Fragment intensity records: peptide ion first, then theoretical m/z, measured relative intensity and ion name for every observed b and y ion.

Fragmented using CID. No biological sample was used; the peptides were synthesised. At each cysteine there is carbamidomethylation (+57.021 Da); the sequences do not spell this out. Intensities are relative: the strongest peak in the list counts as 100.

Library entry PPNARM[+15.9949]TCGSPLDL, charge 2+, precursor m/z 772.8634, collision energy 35
247.1288 1 y2
309.1557 1 b3
360.2129 1 y3
380.1928 1 b4
392.6922 1 b7++
457.2657 13 y4
472.7075 1 b8++
536.2939 3 b5
544.2977 4 y5
544.7343 4 b10++
583.2706 1 y10++
593.2606 1 b11++
601.3192 2 y6
618.7892 3 y11++
649.8026 14 b12++
675.8107 39 y12++
683.3293 2 b6
707.3161 100 b13++
724.3370 10 y13++
761.3498 1 y7
784.3770 1 b7
862.3975 1 y8
944.4077 1 b8
1001.4291 2 b9
1009.4329 1 y9
1088.4612 12 b10
1165.5341 1 y10
1185.5139 1 b11
1236.5712 1 y11
1298.5980 1 b12
1350.6140 1 y12
1447.6669 1 y13

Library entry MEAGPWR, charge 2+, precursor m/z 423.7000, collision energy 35
175.1190 2 y1
258.1399 1 y4++
261.0904 46 b2
332.1275 13 b3
358.1797 1 y6++
361.1983 1 y2
389.1489 5 b4
458.2510 8 y3
486.2017 1 b5
515.2725 22 y4
586.3096 100 y5
672.2810 2 b6
715.3522 15 y6

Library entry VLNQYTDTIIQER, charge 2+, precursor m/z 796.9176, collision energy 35
304.1616 13 y2
327.2027 5 b3
380.2216 1 y6++
432.2201 59 y3
455.2613 13 b4
488.2589 2 y8++
545.3042 79 y4
618.3246 25 b5
633.8199 3 y10++
658.3882 21 y5
690.8413 54 y11++
719.3723 6 b6
747.3834 7 y12++
759.4359 23 y6
834.3992 9 b7
874.4629 36 y7
935.4469 8 b8
975.5106 100 y8
1048.5310 23 b9
1138.5739 64 y9
1161.6150 26 b10
1266.6324 15 y10
1289.6736 10 b11
1380.6754 8 y11
1418.7162 6 b12
1493.7594 1 y12

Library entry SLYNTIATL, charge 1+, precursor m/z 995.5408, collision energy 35
304.1867 1 y3
364.1867 1 b3
417.2708 2 y4
478.2296 4 b4
518.3184 7 y5
579.2773 22 b5
632.3614 12 y6
692.3614 80 b6
763.3985 55 b7
795.4247 14 y7
864.4462 100 b8
908.5088 1 y8

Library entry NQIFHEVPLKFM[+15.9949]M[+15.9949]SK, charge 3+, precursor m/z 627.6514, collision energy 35
191.0938 1 y3++
234.1448 1 y2
243.1088 13 b2
338.1457 3 y5++
356.1928 10 b3
381.1802 1 y3
385.1850 3 b6++
402.1931 3 y6++
434.7192 2 b7++
458.7352 1 y7++
483.2456 4 b8++
503.2613 2 b4
507.2616 24 y8++
528.2156 5 y4
556.7958 21 y9++
621.3171 17 y10++
640.3202 3 b5
675.2841 12 y5
677.3693 3 b11++
689.8465 24 y11++
763.3807 84 y12++
769.3628 12 b6
803.3790 7 y6
819.9227 100 y13++
824.4047 4 b13++
867.9207 4 b14++
868.4312 20 b7
883.9520 4 y14++
916.4631 2 y7
965.4839 1 b8
1013.5158 9 y8
1078.5680 5 b9
1112.5842 2 y9
1206.6630 1 b10
1241.6268 1 y10

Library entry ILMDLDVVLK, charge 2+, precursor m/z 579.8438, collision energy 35
227.1754 20 b2
260.1969 2 y2
287.1840 1 y5++
358.2159 3 b3
359.2653 2 y3
401.2395 1 y7++
458.3337 3 y4
466.7597 7 y8++
473.2428 4 b4
523.3018 6 y9++
573.3607 6 y5
586.3269 1 b5
686.4447 6 y6
701.3538 1 b6
800.4222 3 b7
801.4716 21 y7
899.4907 3 b8
932.5121 100 y8
1012.5747 3 b9
1045.5962 5 y9

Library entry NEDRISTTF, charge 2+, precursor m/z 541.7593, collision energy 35
166.0863 35 y1
244.0928 21 b2
258.1141 2 b4++
267.1339 68 y2
358.1721 10 b6++
359.1198 14 b3
368.1816 29 y3
408.6960 3 b7++
420.2165 4 y7++
455.2137 23 y4
459.2198 68 b8++
484.7378 10 y8++
515.2208 61 b4
568.2977 12 y5
628.3049 63 b5
715.3369 61 b6
724.3988 12 y6
816.3846 100 b7
839.4258 64 y7
917.4323 85 b8
968.4683 2 y8

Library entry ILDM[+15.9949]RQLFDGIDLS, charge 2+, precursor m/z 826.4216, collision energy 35
334.1609 2 y3
342.2024 3 b3
443.7444 1 b7++
447.2449 2 y4
489.2378 1 b4
504.2664 2 y5
517.2786 1 b8++
574.7921 5 b9++
582.3064 1 y10++
603.3028 11 b10++
619.2933 32 y6
645.3389 12 b5
655.8241 3 y11++
659.8448 19 b11++
713.3376 7 y12++
717.3583 83 b12++
766.3618 35 y7
769.8796 3 y13++
773.9003 76 b13++
879.4458 6 y8
886.4815 48 b7
1007.5044 2 y9
1033.5499 100 b8
1148.5769 20 b9
1163.6055 2 y10
1205.5983 11 b10
1310.6409 3 y11
1318.6824 19 b11
1425.6678 4 y12
1433.7094 4 b12